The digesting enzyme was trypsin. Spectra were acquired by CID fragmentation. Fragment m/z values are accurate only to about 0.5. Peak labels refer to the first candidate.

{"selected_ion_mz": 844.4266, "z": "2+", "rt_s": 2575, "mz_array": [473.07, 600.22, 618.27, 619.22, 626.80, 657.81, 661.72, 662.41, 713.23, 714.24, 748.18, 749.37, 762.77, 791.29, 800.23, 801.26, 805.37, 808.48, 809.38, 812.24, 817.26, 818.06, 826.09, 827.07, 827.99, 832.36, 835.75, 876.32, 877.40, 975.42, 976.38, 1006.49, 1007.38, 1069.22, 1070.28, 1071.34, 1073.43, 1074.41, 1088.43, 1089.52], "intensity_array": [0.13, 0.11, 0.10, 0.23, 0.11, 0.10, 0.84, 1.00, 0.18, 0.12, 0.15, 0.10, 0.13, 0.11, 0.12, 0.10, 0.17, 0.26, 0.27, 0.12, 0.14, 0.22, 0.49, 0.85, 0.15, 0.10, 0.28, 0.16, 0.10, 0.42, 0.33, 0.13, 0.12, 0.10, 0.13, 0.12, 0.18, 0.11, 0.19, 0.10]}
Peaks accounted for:
661.72 y11(2+)
975.42 y8
976.38 y8 isotope
619.22 y5
1088.43 y9
713.23 b6
876.32 y7
748.18 y6
812.24 b7
600.22 b5
1089.52 y9 isotope
877.40 y7 isotope
Proposed peptide: SYDPHIVQEPAIYR (99%)
Elemental formula: C77H114N20O23
Theoretical neutral mass: 1686.8366 Da
Backbone bonds with an ion: 6 of 13
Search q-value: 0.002